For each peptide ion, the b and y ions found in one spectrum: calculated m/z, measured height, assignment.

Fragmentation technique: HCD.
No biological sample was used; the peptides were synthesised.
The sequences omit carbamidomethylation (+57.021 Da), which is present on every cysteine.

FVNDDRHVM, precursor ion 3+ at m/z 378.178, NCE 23
150.058,8 (y1)
247.144,10 (b2)
249.127,7 (y2)
329.160,21 (y5++)
386.674,2 (y6++)
442.704,11 (b7++)
443.695,100 (y7++)
476.214,3 (b4)
492.238,2 (b8++)
493.230,80 (y8++)
542.287,2 (y4)
772.341,4 (y6)
884.401,4 (b7)
886.384,3 (y7)

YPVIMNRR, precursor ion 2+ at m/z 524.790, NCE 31
175.119,29 (y1)
261.123,21 (b2)
331.220,1 (y2)
345.197,5 (y5++)
360.192,13 (b3)
394.732,8 (y6++)
443.258,100 (y7++)
473.276,6 (b4)
576.303,11 (y4)
604.316,2 (b5)
689.388,12 (y5)
788.456,12 (y6)
874.460,10 (b7)
885.509,4 (y7)

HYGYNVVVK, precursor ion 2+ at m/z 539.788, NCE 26
147.113,43 (y1)
246.181,44 (y2)
301.130,95 (b2)
345.250,9 (y3)
367.666,15 (b6++)
417.201,27 (b7++)
635.257,17 (b5)
734.326,40 (b6)
778.446,100 (y7)
833.394,50 (b7)
932.462,31 (b8)
941.509,71 (y8)